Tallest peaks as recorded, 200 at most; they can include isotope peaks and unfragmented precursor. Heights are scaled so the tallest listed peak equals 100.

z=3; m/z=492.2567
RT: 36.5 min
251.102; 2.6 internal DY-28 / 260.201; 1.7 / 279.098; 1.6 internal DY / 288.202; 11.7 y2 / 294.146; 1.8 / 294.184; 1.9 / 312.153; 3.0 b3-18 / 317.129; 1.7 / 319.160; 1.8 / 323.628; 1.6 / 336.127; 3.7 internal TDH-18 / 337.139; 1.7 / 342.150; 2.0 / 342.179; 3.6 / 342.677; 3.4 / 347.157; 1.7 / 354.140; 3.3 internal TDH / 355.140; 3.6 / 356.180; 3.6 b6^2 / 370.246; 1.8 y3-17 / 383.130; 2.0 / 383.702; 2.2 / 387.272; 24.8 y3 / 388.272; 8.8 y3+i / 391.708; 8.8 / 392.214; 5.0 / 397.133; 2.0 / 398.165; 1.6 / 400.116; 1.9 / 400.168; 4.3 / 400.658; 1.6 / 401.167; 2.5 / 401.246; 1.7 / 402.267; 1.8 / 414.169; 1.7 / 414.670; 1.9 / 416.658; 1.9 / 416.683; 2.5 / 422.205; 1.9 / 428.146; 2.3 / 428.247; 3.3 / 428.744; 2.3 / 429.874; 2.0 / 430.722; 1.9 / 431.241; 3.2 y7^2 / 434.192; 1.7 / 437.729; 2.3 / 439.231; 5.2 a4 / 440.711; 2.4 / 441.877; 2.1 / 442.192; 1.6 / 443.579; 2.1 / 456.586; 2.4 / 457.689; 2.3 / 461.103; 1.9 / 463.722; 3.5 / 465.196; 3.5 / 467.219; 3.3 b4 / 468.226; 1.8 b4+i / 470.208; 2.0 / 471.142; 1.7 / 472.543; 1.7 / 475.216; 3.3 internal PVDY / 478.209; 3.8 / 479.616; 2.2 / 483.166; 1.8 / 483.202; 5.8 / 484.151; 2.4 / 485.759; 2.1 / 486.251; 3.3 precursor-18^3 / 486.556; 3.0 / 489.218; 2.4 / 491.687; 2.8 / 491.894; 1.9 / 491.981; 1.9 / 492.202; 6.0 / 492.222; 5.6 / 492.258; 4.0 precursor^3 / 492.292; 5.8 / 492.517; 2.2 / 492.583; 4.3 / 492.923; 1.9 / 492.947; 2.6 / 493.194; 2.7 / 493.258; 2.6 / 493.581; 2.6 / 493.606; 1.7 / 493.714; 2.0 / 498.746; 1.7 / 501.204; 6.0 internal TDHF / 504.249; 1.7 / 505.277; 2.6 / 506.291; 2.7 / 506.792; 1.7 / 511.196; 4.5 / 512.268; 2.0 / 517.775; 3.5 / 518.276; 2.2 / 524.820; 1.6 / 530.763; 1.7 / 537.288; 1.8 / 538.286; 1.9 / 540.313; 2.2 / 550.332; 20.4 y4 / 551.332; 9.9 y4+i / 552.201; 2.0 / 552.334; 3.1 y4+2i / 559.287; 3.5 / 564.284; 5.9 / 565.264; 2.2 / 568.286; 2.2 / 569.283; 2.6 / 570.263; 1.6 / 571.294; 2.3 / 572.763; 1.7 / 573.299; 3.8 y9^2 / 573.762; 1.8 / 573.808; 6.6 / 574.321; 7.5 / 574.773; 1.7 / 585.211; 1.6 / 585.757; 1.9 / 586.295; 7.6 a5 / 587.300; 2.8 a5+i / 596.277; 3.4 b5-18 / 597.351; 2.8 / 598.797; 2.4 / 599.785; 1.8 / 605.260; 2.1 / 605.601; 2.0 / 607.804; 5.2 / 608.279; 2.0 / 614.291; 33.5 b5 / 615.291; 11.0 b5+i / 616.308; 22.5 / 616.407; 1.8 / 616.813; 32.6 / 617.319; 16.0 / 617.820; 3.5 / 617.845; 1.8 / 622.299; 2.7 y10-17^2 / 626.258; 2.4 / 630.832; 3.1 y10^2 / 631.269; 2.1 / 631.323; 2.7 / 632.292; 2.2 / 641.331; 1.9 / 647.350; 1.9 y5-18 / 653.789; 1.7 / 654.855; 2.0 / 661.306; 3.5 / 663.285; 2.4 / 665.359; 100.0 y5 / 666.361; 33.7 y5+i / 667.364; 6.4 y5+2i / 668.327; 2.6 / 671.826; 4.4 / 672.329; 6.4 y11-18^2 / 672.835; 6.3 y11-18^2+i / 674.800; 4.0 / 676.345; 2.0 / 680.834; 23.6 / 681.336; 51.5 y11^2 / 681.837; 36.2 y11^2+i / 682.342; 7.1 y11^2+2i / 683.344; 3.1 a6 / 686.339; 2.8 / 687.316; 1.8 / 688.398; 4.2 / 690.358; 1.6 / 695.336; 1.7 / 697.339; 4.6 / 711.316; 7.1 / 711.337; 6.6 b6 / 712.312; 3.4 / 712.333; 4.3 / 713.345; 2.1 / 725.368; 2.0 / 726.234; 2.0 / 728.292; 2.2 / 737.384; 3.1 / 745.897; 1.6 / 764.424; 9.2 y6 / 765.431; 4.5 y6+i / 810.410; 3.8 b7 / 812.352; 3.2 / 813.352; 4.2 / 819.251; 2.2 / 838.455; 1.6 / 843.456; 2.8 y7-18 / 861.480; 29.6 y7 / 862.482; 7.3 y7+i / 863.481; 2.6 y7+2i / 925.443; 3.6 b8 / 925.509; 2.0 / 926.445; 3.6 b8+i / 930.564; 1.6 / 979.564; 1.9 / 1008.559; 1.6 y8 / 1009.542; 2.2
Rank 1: LTDHFPVDYVLR
How sure: very strong
Other candidates: none found
Modified residues: none
Elemental formula: C69H103N17O19
Calculated monoisotopic mass: 1473.7616 Da
Precursor mass error: -9.0 ppm
Observed mass: 1473.748 Da

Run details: The sample was obtained from Flavobacterium sp. F52. The proteins had been digested by trypsin. The experiment used Orbitrap Fusion as its mass spectrometer.